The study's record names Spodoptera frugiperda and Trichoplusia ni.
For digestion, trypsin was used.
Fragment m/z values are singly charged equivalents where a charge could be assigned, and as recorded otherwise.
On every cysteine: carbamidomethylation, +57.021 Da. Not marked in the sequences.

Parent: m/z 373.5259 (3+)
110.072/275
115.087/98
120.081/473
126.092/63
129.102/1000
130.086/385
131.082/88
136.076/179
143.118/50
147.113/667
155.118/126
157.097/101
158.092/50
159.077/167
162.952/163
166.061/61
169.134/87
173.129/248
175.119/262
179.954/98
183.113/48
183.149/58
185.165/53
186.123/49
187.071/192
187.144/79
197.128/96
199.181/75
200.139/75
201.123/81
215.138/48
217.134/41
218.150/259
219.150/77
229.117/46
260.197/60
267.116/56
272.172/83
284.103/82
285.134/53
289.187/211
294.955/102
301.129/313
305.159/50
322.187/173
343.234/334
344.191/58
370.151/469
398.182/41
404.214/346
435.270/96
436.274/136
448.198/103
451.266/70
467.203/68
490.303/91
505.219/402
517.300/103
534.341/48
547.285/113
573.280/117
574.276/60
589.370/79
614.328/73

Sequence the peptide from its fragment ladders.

The precursor ion at m/z 373.5259 carries charge 3+, so its neutral mass is 1117.556 Da.

y ladder, starting at 19.018 for water plus a proton, read from the C-terminus:
y1 147.113: +128.095 = K
y2 218.150: +71.037 = A
y3 289.187: +71.037 = A
y4 404.214: +115.027 = D
y5 517.300: +113.086 = L/I
What remains between the final y ion and the whole peptide (MH+)? 601.26 = an unassigned stretch

b-ion series, N-terminus onward, starting at 1.007 (a proton):
b2 301.129: +300.122 = possibly H + Y, or N + W (order not shown)
b3 448.198: +147.069 = F
b4 505.219: +57.021 = G

Given the precursor mass, the b ion at 505.219 and the y ion at 517.300 break bonds that are 97.05 apart: P

What the steps support is <300.122>FGPLDAAK; they leave the rest open. L stands for leucine or isoleucine, which have the same mass.

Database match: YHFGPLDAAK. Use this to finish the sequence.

YH weighs 300.122, for the gap of 300.122.
The peptide's calculated mass is 1117.556 Da.

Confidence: very high
Explained peaks: 147.113 -> y1 | 218.150 -> y2 | 289.187 -> y3 | 404.214 -> y4 | 517.300 -> y5 | 301.129 -> b2 | 448.198 -> b3 | 505.219 -> b4 | 129.102 -> y1-H2O | 130.086 -> y1-NH3 | 200.139 -> y2-H2O | 201.123 -> y2-NH3 | 110.072 -> Imm-H | 120.081 -> Imm-F | 136.076 -> Imm-Y